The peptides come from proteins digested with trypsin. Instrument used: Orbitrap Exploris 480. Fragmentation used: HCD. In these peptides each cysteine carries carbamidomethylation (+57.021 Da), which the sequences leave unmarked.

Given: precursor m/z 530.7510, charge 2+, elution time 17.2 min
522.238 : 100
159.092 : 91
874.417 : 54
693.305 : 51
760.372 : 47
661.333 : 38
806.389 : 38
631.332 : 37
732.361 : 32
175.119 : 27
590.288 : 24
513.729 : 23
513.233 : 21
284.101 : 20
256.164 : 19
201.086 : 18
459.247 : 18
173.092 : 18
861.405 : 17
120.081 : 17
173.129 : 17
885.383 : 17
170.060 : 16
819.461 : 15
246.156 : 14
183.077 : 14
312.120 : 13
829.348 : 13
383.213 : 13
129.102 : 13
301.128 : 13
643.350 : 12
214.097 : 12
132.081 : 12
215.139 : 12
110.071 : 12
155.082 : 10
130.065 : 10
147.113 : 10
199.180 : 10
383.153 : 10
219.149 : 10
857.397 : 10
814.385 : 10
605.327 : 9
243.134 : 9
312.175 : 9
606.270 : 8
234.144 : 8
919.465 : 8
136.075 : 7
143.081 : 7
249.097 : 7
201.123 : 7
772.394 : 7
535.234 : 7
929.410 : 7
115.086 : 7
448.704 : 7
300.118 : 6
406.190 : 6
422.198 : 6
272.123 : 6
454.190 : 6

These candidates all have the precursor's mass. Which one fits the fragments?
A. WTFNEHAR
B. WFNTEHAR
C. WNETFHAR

C, peptide WNETFHAR. The matched b and y ions number 4 for A, 4 for B and 7 for C.

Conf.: 99%
Explained peaks: y1 (175.119), y2 (246.156), y3 (383.213), y5 (631.332), y6 (760.372), y7 (874.417), b2 (301.128), y7-NH3 (857.397), b2-NH3 (284.101), precursor-NH3^2 (522.238), Imm-H (110.071), Imm-F (120.081), Imm-W (159.092)